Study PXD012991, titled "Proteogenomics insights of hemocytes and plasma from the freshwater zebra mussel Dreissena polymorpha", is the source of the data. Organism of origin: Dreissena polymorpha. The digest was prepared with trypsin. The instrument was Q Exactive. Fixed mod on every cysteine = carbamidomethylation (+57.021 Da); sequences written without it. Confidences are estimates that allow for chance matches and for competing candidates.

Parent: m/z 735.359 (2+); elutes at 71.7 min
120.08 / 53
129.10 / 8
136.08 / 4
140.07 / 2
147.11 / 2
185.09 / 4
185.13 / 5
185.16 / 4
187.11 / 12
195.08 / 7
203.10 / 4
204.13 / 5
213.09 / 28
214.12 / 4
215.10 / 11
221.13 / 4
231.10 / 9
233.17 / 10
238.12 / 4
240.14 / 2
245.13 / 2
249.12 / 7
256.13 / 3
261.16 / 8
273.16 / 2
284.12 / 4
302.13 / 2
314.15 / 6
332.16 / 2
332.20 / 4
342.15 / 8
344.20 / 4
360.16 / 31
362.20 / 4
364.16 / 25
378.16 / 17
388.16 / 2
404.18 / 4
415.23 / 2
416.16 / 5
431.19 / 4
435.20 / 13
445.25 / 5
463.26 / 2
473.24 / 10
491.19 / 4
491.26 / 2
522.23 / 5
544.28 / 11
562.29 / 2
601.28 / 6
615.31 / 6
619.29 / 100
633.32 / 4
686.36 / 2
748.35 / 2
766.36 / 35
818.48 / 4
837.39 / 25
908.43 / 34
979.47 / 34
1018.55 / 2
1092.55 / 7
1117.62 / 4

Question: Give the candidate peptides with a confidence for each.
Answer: ETFLAAAFPSACGK
Certainty: confident, 99%
Runners-up: nothing close

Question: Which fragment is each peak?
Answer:
147.11 → y1
204.13 → y2
364.16 → y3
435.20 → y4
522.23 → y5
619.29 → y6
766.36 → y7
837.39 → y8
908.43 → y9
979.47 → y10
1092.55 → y11
231.10 → b2
378.16 → b3
562.29 → b5
633.32 → b6
129.10 → y1-18
187.11 → y2-17
601.28 → y6-18
748.35 → y7-18
213.09 → b2-18
360.16 → b3-18
473.24 → b4-18
544.28 → b5-18
615.31 → b6-18
686.36 → b7-18
203.10 → a2
185.09 → int PS
185.13 → int LA
214.12 → int AAA
221.13 → int TF-28
233.17 → int FL-28
238.12 → int PSA-18
245.13 → int FP
249.12 → int TF
256.13 → int PSA
261.16 → int FL
314.15 → int FPS-18
332.16 → int FPS
332.20 → int FLA
344.20 → int TFL-18
362.20 → int TFL
416.16 → int PSAC
120.08 → Imm-F

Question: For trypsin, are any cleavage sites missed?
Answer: No missed cleavages.